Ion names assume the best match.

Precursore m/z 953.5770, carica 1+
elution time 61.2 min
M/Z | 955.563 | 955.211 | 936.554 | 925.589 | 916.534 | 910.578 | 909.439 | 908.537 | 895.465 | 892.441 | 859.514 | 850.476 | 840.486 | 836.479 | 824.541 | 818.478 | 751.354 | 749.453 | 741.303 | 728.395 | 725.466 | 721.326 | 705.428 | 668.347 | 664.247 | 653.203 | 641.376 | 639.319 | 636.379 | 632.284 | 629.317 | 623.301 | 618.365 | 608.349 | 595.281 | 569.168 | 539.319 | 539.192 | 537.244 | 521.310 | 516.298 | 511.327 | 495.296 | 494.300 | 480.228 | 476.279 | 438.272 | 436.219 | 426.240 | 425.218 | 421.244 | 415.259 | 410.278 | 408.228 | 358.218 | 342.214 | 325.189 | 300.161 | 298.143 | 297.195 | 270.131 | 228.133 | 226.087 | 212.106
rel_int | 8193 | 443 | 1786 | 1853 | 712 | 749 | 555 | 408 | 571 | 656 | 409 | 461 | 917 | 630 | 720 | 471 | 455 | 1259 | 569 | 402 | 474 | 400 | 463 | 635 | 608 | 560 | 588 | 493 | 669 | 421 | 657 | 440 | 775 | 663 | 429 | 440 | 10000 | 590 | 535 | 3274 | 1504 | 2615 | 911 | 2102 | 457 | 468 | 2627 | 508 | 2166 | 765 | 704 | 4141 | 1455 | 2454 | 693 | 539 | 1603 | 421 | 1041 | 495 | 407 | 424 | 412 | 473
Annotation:
212.106: PN internal
228.133: NL internal
297.195: a3
325.189: b3
410.278: a4
415.259: y4
421.244: b4-NH3
426.240: PNLT internal
438.272: b4
511.327: a5
516.298: y5
521.310: b5-H2O
539.319: b5
618.365: b6-H2O
636.379: b6
749.453: b7
818.478: b8-H2O
836.479: b8
840.486: y8
936.554: precursor-NH3
First choice: LPNLTPLSV (prob. 99%)
Mods: none; Calculated mass: 952.5593 Da; Bonds covered: 7 of 8; Species: Homo sapiens; Order taken from the database: P2-N3

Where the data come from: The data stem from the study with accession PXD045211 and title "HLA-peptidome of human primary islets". The analysed material came from Homo sapiens. The study asks how interferon-alpha changes the HLA class I peptide repertoire presented by pancreatic beta cells, relevant to type 1 diabetes. This dataset holds the validation arm: HLA-I-bound peptides eluted from untreated primary human islet preparations from two non-diabetic donors, each injected twice. Take into account that no protease digestion was applied to these peptides. Instrument = timsTOF SCP.